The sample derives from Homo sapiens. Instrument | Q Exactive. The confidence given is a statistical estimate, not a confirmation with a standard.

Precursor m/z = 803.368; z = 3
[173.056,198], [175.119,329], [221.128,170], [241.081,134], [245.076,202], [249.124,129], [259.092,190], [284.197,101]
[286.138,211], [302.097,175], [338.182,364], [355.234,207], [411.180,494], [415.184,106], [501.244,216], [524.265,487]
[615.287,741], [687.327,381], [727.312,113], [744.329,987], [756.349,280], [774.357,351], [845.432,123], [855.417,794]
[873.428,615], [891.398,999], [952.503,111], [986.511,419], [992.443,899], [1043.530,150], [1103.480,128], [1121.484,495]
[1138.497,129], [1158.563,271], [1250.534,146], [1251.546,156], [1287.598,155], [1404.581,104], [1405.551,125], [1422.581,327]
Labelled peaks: 175.119 = y1, 338.182 = y2, 501.244 = y3, 615.287 = y4, 744.329 = y5, 891.398 = y6, 992.443 = y7, 1121.484 = y8, 1250.534 = y9, 1422.581 = y11, 411.180 = b3, 524.265 = b4, 687.327 = b5, 774.357 = b6, 873.428 = b7, 986.511 = b8, 1043.530 = b9, 1158.563 = b10, 1287.598 = b11, 727.312 = y5-NH3, 1103.480 = y8-H2O, 1404.581 = y11-H2O, 1405.551 = y11-NH3, 756.349 = b6-H2O, 855.417 = b7-H2O, 845.432 = a7, 173.056 = internal-GD, 221.128 = internal-TF-CO, 241.081 = internal-EE-H2O, 245.076 = internal-DE, 249.124 = internal-TF, 259.092 = internal-EE, 286.138 = internal-LGD, 302.097 = internal-GDE, 415.184 = internal-LGDE, 1251.546 = y9 isotope
Rank 1: C(+57.02)LHIYSVLGDEETFENYYR 0.99
Molecular formula: C108H154N26O35S; Calculated mass: 2407.0791 Da; Bond coverage: 16 of 18; From protein: Exocyst complex component 6 (EXOC6, Q8TAG9); Taxon: Homo sapiens; Residues the ladder does not order: C1-H3